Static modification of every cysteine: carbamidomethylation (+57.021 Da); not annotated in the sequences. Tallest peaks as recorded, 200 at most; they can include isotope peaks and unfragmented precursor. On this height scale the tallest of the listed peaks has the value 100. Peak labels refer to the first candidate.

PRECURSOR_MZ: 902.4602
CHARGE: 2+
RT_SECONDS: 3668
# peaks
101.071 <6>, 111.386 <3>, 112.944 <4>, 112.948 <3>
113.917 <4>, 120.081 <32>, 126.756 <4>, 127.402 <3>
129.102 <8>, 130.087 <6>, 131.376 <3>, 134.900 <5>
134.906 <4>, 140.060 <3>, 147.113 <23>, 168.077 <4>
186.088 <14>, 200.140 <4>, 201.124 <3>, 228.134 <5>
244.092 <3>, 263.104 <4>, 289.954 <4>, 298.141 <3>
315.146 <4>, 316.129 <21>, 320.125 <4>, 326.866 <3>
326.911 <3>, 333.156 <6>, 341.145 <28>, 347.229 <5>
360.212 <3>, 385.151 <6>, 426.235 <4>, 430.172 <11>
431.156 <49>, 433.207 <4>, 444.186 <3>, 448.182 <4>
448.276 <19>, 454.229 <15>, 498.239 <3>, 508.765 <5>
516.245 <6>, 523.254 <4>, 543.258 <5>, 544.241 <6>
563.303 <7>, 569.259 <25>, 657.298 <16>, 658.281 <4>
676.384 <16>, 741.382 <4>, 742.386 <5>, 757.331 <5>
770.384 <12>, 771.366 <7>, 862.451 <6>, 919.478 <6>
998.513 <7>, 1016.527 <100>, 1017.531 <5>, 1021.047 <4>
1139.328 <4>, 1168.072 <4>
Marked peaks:
ion	m/z
y10	1016.527
b4-NH3	431.156
imm F	120.081
int. PGGE	341.145
int. PGGEID	569.259
y1	147.113
b3-NH3	316.129
y4	448.276
y6	676.384
b6-H2O	657.298
int. PGGEI	454.229
b2	186.088
b7-H2O	770.384
b4-H2O	430.172
y1-H2O	129.102
y10-H2O	998.513
b7-NH3	771.366
y5	563.303
y8	862.451
y1-NH3	130.087
b3	333.156
y9	919.478
b5-NH3	544.241
a1	101.071
b5-H2O	543.258
y10^2+	508.765
y10 M+1	1017.531
y3	347.229
int. LN	228.134
int. LN-CO	200.140
int. FD	263.104
b6-NH3	658.281
b3-H2O	315.146
b4	448.182
int. GFDL	433.207
int. GFD	320.125
b2-H2O	168.077
int. GGE	244.092
int. SL	201.124
Match: QGFDLNIPGGEIDTSLK [99%]
Formula: C79H126N20O28; Precursor error: +0.4 ppm; Share of listed intensity explained: 83%; Cleavages seen: 11 of 16; Protein match: AHNAK nucleoprotein (Ahnak, E9Q616); Species: Mus musculus; Observed mass: 1802.906 Da; Residues whose order the peaks leave open: Q1-G2, L5-I7, G10-E11, S15-L16

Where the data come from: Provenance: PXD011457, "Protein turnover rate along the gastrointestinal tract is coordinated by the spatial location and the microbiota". Sample from Mus musculus. Sample details: treatment: germ-free. Cleavage enzyme: trypsin. Note that fragmentation was by HCD.